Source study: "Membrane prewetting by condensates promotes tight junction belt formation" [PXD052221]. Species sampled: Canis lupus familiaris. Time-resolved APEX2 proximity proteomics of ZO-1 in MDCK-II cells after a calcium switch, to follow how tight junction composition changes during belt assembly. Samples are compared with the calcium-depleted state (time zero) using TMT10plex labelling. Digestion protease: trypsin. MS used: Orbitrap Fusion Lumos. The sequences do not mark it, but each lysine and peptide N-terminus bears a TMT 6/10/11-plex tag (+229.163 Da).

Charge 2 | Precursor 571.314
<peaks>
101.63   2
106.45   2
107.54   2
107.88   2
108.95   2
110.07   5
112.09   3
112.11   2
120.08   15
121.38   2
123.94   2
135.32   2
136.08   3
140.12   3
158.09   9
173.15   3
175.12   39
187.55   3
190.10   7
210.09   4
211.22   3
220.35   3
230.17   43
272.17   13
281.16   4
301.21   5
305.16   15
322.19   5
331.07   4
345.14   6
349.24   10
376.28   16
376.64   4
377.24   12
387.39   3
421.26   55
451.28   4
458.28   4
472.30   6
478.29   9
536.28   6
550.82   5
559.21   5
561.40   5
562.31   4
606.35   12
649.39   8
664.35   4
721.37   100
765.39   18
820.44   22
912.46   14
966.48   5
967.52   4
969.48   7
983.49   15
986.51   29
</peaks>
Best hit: FTQDVFR (99%)
Monoisotopic mass: 1140.6130 Da | Share of listed intensity explained: 65% | Species: Canis lupus | Precursor neutral mass: 1140.613 Da | Stretches of unproven order: none
Fragment ions:
<peaks>
101.63   2 (n/a)
106.45   2 (n/a)
107.54   2 (n/a)
107.88   2 (n/a)
108.95   2 (n/a)
110.07   5 (n/a)
112.09   3 (imm. R-NH3)
112.11   2 (n/a)
120.08   15 (imm. F)
121.38   2 (n/a)
123.94   2 (n/a)
135.32   2 (n/a)
136.08   3 (n/a)
140.12   3 (n/a)
158.09   9 (y1-NH3)
173.15   3 (n/a)
175.12   39 (y1)
187.55   3 (n/a)
190.10   7 (n/a)
210.09   4 (n/a)
211.22   3 (n/a)
220.35   3 (n/a)
230.17   43 (whole tag)
272.17   13 (n/a)
281.16   4 (n/a)
301.21   5 (n/a)
305.16   15 (y2-NH3)
322.19   5 (y2)
331.07   4 (n/a)
345.14   6 (int(TQD))
349.24   10 (a1)
376.28   16 (n/a)
376.64   4 (n/a)
377.24   12 (b1)
387.39   3 (n/a)
421.26   55 (y3)
451.28   4 (n/a)
458.28   4 (n/a)
472.30   6 (n/a)
478.29   9 (b2)
536.28   6 (y4)
550.82   5 (n/a)
559.21   5 (n/a)
561.40   5 (n/a)
562.31   4 (precursor-H2O++)
606.35   12 (b3)
649.39   8 (n/a)
664.35   4 (y5)
721.37   100 (b4)
765.39   18 (y6)
820.44   22 (b5)
912.46   14 (n/a)
966.48   5 (n/a)
967.52   4 (b6)
969.48   7 (n/a)
983.49   15 (n/a)
986.51   29 (n/a)
</peaks>